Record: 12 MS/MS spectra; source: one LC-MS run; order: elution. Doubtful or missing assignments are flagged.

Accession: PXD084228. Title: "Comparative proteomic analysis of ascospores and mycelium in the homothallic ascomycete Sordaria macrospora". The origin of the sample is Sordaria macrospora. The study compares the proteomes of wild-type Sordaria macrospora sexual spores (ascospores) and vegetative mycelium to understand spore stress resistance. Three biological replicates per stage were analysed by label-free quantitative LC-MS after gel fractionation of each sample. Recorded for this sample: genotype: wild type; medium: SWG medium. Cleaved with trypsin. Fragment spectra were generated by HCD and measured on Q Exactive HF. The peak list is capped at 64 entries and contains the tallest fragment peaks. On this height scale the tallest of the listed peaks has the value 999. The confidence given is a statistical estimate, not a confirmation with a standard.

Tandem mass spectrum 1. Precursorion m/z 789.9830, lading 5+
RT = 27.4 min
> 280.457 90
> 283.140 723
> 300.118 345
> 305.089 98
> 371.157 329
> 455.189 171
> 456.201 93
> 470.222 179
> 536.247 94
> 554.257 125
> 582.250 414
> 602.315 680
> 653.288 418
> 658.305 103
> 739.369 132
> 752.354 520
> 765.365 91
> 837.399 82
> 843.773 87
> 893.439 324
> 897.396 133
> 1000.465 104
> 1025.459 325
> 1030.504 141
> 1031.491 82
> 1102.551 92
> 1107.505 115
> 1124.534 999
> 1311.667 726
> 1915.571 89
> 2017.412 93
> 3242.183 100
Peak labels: 602.315 y6; 765.365 y7 +Y; 893.439 y9 +GA; 1030.504 y10 +H; 1311.667 y13 +PIA; 897.396 b9; 1025.459 b10 +Q; 1124.534 b11 +V; 752.354 b16++; 554.257 b6-NH3; 1107.505 b11-NH3; 283.140 internal-PGGA; 300.118 internal-PSD; 371.157 internal-APSD; 455.189 internal-PNDQ; 470.222 internal-PSDAV
Candidate: AGQEGKPNDQVPGGAPSDAVATESNQQPIAHGAYPGTAEK at M+1 [tentative]; AGQEGKPNDQVPGGAPSDAVATESN[+0.9840]QQPIAHGAYPGTAEK [speculative]
Either deamidation, or the instrument picked a heavier isotope.

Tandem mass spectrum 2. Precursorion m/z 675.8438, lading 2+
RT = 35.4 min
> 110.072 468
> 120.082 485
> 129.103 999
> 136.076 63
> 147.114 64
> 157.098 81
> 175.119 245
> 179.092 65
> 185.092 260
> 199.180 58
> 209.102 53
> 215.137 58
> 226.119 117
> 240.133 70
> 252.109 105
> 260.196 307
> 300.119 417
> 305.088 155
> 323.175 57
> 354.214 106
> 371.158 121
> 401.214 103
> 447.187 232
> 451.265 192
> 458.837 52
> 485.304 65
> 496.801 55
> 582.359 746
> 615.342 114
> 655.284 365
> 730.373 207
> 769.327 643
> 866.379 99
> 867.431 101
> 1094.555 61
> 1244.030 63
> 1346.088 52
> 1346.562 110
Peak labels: 260.196 y2 +KL; 485.304 y4 +PQ; 582.359 y5 +P; 185.092 b2 +[+27.9949]-GV; 300.119 b3 +D; 447.187 b4 +F; 655.284 b6 +AH; 769.327 b7 +N; 866.379 b8 +P; 157.098 a2; 209.102 internal-AH; 226.119 internal-PQ; 252.109 internal-HN; 354.214 internal-PQK; 451.265 internal-PPQK; 110.072 imm(H); 120.082 imm(F)
Candidate: [+27.9949]-GVDFAHNPPQKL [good]

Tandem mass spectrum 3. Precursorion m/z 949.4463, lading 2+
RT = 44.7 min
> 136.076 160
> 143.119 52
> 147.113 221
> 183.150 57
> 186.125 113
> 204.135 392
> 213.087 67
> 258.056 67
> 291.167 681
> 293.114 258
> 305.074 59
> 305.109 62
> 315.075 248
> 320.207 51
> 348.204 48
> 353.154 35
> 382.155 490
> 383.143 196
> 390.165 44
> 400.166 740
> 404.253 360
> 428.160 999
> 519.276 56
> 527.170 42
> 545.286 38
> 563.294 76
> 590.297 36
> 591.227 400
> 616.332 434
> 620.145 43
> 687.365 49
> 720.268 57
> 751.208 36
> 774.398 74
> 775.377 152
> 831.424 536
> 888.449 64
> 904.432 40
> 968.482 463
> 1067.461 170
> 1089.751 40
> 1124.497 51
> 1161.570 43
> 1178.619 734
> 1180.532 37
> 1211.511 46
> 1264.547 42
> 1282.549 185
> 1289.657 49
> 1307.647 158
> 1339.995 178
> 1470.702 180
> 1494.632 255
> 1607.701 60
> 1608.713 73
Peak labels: 147.113 y1 +K; 204.135 y2 +G; 291.167 y3 +S; 404.253 y4 +I; 519.276 y5 +D; 616.332 y6 +P; 687.365 y7 +A; 774.398 y8 +S; 831.424 y9 +G; 968.482 y10 +H; 1178.619 y12 +PI; 1307.647 y13 +E; 1470.702 y14 +Y; 258.056 b2 +C[+57.0215]N[-17.0265]; 315.075 b3 +G; 428.160 b4 +I; 591.227 b5 +Y; 720.268 b6 +E; 1067.461 b9 +PIH; 1124.497 b10 +G; 1211.511 b11 +S; 1282.549 b12 +A; 1494.632 b14 +PD; 1607.701 b15 +I; 186.125 y2-H2O; 1161.570 y12-NH3; 1289.657 y13-H2O; 1264.547 b12-H2O; 400.166 a4; 213.087 internal-PD; 293.114 internal-YE; 348.204 internal-PIH; 390.165 internal-YEP; 563.294 internal-PIHGSA; 136.076 imm(Y); 1608.713 b15 iso1
Candidate: C[+57.0215]N[-17.0265]GIYEPIHGSAPDISGK [fair]

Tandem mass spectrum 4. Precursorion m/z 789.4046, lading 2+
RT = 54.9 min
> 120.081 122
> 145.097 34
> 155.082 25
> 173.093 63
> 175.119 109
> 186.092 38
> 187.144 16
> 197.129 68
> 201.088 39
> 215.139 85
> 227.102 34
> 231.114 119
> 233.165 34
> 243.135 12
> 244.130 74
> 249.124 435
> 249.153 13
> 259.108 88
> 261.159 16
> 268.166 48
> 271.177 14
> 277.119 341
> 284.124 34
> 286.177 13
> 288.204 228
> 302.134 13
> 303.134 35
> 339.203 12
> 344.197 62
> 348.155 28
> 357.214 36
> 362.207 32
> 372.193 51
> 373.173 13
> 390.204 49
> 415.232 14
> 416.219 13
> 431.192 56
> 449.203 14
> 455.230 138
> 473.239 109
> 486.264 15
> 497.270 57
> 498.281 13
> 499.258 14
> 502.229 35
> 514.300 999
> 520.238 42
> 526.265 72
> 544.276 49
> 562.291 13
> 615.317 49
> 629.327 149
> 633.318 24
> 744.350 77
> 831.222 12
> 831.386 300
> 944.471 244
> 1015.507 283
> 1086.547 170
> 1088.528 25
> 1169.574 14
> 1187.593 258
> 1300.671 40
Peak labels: 175.119 y1 +R; 288.204 y2 +I; 514.300 y4 +PE; 629.327 y5 +D; 744.350 y6 +D; 831.386 y7 +S; 944.471 y8 +L; 1015.507 y9 +A; 1086.547 y10 +A; 1187.593 y11 +T; 1300.671 y12 +I; 277.119 b2 +EF; 390.204 b3 +I; 562.291 b5 +TA; 271.177 y2-NH3; 497.270 y4-NH3; 1169.574 y11-H2O; 259.108 b2-H2O; 372.193 b3-H2O; 473.239 b4-H2O; 544.276 b5-H2O; 615.317 b6-H2O; 249.124 a2; 362.207 a3; 145.097 internal-TA-CO; 155.082 internal-TA-H2O; 173.093 internal-TA; 187.144 internal-IT-CO; 197.129 internal-IT-H2O; 215.139 internal-IT; 227.102 internal-PE; 233.165 internal-FI-CO; 243.135 internal-EI; 244.130 internal-TAA; 261.159 internal-FI; 268.166 internal-ITA-H2O; 286.177 internal-ITA; 357.214 internal-ITAA; 120.081 imm(F)
Candidate: EFITAALSDDPEIR at M+1 [firm]

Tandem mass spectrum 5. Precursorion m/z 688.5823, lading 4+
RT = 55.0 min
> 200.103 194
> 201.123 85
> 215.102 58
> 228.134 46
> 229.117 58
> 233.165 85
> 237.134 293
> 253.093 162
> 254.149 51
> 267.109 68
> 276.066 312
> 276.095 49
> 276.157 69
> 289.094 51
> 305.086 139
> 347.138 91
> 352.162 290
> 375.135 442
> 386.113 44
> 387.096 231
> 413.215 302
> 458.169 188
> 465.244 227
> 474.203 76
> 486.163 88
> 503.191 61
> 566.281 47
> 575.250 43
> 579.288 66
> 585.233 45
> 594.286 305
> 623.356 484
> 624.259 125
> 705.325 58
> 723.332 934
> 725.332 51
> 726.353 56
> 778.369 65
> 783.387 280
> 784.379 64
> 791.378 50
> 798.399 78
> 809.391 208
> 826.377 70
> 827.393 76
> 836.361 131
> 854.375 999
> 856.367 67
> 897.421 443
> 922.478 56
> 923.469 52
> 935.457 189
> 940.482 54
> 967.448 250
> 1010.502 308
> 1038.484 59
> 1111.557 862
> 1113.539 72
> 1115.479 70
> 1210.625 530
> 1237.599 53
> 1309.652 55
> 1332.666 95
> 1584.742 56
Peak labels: 276.157 y2 +EK; 413.215 y3 +H; 623.356 y5 +PL; 783.387 y6 +C[+57.0215]; 897.421 y7 +N; 1010.502 y8 +I; 1111.557 y9 +T; 1210.625 y10 +V; 1584.742 y13 +C[+57.0215]DV; 237.134 b2 +VH; 352.162 b3 +D; 465.244 b4 +L; 594.286 b5 +E; 723.332 b6 +E; 854.375 b7 +M; 967.448 b8 +L; 1038.484 b9 +A; 784.379 y13-NH3++; 705.325 b6-H2O; 836.361 b7-H2O; 826.377 a7; 200.103 internal-AQ; 201.123 internal-VT; 215.102 internal-DV; 228.134 internal-IN; 229.117 internal-DL; 253.093 internal-HD; 267.109 internal-HE; 276.066 internal-C[+57.0215]D; 289.094 internal-QC[+57.0215]; 375.135 internal-C[+57.0215]DV; 474.203 internal-C[+57.0215]DVV; 503.191 internal-QC[+57.0215]DV
Candidate: VHDLEEMLAQC[+57.0215]DVVTINC[+57.0215]PLHEK at M+1 [firm]

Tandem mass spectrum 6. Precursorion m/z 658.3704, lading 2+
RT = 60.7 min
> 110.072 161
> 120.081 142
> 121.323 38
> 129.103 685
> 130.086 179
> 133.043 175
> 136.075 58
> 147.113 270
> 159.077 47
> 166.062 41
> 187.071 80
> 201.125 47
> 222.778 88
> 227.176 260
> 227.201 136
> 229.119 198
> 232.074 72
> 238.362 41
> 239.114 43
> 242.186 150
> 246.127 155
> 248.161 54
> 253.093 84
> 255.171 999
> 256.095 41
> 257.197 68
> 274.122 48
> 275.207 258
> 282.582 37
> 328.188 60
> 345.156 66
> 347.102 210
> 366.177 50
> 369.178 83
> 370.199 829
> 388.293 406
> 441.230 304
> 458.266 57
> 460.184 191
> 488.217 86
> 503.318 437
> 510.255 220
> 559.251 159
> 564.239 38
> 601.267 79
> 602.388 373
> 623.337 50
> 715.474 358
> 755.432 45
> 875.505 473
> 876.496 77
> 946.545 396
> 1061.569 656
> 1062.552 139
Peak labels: 147.113 y1 +K; 275.207 y2 +K; 388.293 y3 +L; 503.318 y4 +D; 602.388 y5 +V; 715.474 y6 +L; 875.505 y7 +C[+57.0215]; 946.545 y8 +A; 1061.569 y9 +D; 255.171 b2 +[+27.9949]-LI; 370.199 b3 +D; 601.267 b5 +AC[+57.0215]; 129.103 y1-H2O; 130.086 y1-NH3; 257.197 y2-H2O; 227.176 a2; 159.077 internal-DA-CO; 187.071 internal-DA; 201.125 internal-ID-CO; 229.119 internal-ID; 232.074 internal-AC[+57.0215]; 242.186 internal-LK; 246.127 internal-C[+57.0215]L-CO; 274.122 internal-C[+57.0215]L; 328.188 internal-LVD; 347.102 internal-DAC[+57.0215]; 460.184 internal-IDAC[+57.0215]; 488.217 internal-C[+57.0215]LVD; 133.043 imm(C(cam))
Candidate: [+27.9949]-LIDAC[+57.0215]LVDLKK [good]

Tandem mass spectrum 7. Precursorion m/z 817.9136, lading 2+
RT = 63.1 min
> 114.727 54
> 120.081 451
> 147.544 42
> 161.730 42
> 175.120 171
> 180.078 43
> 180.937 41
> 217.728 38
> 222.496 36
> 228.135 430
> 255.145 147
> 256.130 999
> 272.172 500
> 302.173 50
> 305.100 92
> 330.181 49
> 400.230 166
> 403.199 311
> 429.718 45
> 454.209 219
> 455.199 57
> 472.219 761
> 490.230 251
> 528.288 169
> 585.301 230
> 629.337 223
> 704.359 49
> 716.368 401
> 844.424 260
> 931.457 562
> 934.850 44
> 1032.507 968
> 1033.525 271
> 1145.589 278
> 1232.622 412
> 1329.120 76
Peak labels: 175.120 y1 +R; 272.172 y2 +P; 400.230 y3 +Q; 528.288 y5 +GA; 629.337 y6 +T; 716.368 y7 +S; 844.424 y8 +Q; 931.457 y9 +S; 1032.507 y10 +T; 1145.589 y11 +I; 1232.622 y12 +S; 256.130 b2 +[+27.9949]-NI; 403.199 b3 +F; 490.230 b4 +S; 704.359 b6 +IT; 255.145 y2-NH3; 472.219 b4-H2O; 585.301 b5-H2O; 228.135 a2; 302.173 internal-SIT; 120.081 imm(F)
Candidate: [+27.9949]-NIFSITSQSTGAQPR [good]

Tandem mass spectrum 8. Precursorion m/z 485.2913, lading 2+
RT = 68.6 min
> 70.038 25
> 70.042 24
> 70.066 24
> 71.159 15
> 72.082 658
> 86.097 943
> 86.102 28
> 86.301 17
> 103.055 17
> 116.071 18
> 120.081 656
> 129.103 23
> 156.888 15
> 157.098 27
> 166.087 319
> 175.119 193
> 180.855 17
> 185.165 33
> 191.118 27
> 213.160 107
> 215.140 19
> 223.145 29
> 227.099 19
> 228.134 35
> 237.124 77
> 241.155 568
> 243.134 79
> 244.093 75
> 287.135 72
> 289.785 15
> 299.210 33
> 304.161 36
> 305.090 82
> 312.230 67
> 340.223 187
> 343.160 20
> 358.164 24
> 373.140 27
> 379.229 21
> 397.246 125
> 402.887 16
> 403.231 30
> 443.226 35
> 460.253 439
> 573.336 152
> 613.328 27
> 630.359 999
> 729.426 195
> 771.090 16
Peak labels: 175.119 y1 +R; 304.161 y2 +E; 403.231 y3 +V; 460.253 y4 +G; 573.336 y5 +L; 630.359 y6 +G; 729.426 y7 +V; 241.155 b2 +[+27.9949]-VL; 340.223 b3 +V; 397.246 b4 +G; 287.135 y2-NH3; 443.226 y4-NH3; 613.328 y6-NH3; 223.145 b2-H2O; 213.160 a2; 312.230 a3; 129.103 internal-VG-CO; 157.098 internal-VG; 228.134 internal-GLG; 72.082 imm(V); 86.097 imm(L/I)
Candidate: [+27.9949]-VLVGLGVER [good]

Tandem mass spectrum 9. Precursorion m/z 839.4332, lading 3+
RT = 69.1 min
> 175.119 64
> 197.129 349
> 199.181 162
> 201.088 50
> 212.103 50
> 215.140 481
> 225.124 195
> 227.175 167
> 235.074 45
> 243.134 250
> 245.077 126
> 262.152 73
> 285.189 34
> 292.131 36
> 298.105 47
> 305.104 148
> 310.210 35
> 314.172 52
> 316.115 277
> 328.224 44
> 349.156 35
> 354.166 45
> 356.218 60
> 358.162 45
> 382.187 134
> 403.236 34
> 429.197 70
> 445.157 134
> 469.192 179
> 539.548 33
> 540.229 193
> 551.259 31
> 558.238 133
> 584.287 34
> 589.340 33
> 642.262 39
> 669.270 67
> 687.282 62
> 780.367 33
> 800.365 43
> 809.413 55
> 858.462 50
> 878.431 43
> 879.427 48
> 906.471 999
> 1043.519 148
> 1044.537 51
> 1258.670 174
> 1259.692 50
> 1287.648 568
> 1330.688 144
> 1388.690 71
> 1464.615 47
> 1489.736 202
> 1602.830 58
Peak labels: 175.119 y1 +R; 589.340 y5; 809.413 y7 +GY; 906.471 y8 +P; 1043.519 y9 +H; 1287.648 y11 +PF; 1388.690 y12 +T; 1489.736 y13 +T; 1602.830 y14 +I; 858.462 y15++ +I; 243.134 b2 +EL; 558.238 b5 +EDA; 687.282 b6 +E; 800.365 b7 +I; 225.124 b2-H2O; 354.166 b3-H2O; 469.192 b4-H2O; 540.229 b5-H2O; 669.270 b6-H2O; 215.140 a2; 199.181 internal-II-CO; 201.088 internal-AE; 227.175 internal-II; 245.077 internal-ED; 298.105 internal-EDA-H2O; 310.210 internal-IIT-H2O; 314.172 internal-AEI; 316.115 internal-EDA; 328.224 internal-IIT; 356.218 internal-EII; 358.162 internal-LED; 382.187 internal-PFH; 429.197 internal-LEDA; 445.157 internal-EDAE
Candidate: ELEDAEIIITTPFHPGYLTAER at M+1 [firm]

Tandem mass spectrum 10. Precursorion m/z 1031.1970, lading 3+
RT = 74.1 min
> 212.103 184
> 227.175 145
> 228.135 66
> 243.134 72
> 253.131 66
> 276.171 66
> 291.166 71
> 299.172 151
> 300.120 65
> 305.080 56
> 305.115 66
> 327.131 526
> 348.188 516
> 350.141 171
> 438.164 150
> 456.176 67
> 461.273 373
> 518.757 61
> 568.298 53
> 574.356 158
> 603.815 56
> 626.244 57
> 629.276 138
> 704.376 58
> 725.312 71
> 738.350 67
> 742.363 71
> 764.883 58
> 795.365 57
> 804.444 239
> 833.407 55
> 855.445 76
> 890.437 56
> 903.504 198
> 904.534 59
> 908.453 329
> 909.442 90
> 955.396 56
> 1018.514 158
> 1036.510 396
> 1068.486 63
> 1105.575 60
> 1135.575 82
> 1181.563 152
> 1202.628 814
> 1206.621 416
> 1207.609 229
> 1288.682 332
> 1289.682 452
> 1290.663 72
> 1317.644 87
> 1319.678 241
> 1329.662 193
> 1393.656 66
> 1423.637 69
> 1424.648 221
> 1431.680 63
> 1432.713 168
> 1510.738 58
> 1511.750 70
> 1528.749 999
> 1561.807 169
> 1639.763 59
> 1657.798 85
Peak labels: 291.166 y3 +SGK; 348.188 y4 +G; 461.273 y5 +I; 574.356 y6 +I; 804.444 y8 +TE; 903.504 y9 +V; 1105.575 y11 +SD; 1202.628 y12 +P; 1317.644 y13 +D; 1431.680 y14 +N; 1528.749 y15 +P; 764.883 y15++; 1657.798 y16 +E; 738.350 b6; 795.365 b7 +G; 908.453 b8 +I; 1036.510 b9 +Q; 518.757 b9++; 1135.575 b10 +V; 568.298 b10++; 1206.621 b11 +A; 603.815 b11++; 1319.678 b12 +L; 1561.807 b14 +LE; 1510.738 y15-H2O; 1511.750 y15-NH3; 1639.763 y16-H2O; 890.437 b8-H2O; 1018.514 b9-H2O; 212.103 internal-PN; 227.175 internal-LL; 228.135 internal-QV; 243.134 internal-LE; 276.171 internal-FK; 299.172 internal-GIQ; 300.120 internal-DPS; 327.131 internal-PND; 456.176 internal-EPND; 626.244 internal-PNDPSD; 629.276 internal-PSDVTE
Candidate: GFFKEEGIQVALLEPNDPSDVTEIIGSGK at M+2 [firm]

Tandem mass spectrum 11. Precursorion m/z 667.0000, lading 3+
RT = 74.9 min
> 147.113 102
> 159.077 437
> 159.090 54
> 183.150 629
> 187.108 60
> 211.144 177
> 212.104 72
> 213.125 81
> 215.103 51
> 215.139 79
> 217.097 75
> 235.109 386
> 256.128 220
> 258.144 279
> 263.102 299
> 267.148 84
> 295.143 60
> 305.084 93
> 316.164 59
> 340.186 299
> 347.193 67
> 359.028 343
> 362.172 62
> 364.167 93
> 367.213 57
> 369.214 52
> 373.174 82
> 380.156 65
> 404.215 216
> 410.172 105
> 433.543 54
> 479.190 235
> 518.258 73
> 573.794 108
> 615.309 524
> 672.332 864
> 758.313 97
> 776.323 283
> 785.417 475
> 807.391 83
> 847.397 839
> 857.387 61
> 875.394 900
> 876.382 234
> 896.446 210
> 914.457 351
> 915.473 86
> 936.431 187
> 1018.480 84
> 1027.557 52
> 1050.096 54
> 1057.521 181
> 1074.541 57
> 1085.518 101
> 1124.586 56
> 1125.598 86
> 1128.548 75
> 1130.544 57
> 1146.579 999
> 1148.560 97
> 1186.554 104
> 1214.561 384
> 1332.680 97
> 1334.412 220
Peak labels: no assignments
Candidate: none found

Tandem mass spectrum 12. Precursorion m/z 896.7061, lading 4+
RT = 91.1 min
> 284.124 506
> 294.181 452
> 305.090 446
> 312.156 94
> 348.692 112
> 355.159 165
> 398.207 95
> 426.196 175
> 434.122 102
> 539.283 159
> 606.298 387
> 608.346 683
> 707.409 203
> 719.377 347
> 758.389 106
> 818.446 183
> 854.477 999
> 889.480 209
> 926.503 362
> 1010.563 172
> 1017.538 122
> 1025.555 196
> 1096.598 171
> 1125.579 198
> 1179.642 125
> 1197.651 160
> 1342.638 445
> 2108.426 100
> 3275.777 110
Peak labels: 294.181 y2 +FK; 608.346 y6; 707.409 y7 +V; 854.477 y8 +F; 1010.563 y10 +GV; 1125.579 y11 +D; 1342.638 y13 +GC[+57.0215]; 926.503 b10; 1025.555 b11 +V; 1096.598 b12 +A; 1197.651 b13 +T; 719.377 y14-H2O++; 1179.642 b13-H2O; 284.124 internal-PAD; 355.159 internal-PADA; 426.196 internal-PADAA; 539.283 internal-PADAAL
Candidate: LPVVNFAAGGVATPADAALMMELGC[+57.0215]DGVFVGSGIFK at M+2 [good]